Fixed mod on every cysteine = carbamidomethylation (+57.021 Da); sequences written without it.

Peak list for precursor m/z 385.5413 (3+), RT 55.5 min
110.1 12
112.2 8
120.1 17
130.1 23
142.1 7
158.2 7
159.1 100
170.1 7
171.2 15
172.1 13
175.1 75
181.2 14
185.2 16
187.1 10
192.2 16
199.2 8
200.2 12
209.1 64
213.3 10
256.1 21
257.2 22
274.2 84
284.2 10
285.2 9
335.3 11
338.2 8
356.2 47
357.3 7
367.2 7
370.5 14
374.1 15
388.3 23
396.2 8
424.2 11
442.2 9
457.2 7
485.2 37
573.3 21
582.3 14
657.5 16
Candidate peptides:
- AHFEPWIVR: 0.99
Modified residues: none; Formula: C56H79N15O12; Monoisotopic mass: 1153.6033 Da; Error: -1.0 ppm; Share of listed intensity explained: 61%; Cleavages seen: 6 of 8; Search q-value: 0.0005; Protein: Uncharacterized protein (SPN3US_0228, G5DEX1); Neutral mass: 1153.602 Da; Residues the ladder does not order: A1-H2, W6-I7
Ion assignments:
110.1: immonium H
120.1: immonium F
158.2: y1-NH3
159.1: immonium W
175.1: y1
209.1: b2
257.2: y2-NH3
274.2: y2
338.2: b3-H2O
356.2: b3
357.3: b3 iso1
485.2: b4
573.3: y4
582.3: b5

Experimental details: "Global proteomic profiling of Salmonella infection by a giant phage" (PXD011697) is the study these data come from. The sample is from Salmonella phage SPN3US. Sample details: material: cells; medium: M9CA medium with glucose. Digestion was done with trypsin. Acquisition was done on Orbitrap Fusion Lumos. Low-resolution MS/MS; allow 0.5 m/z on fragment masses.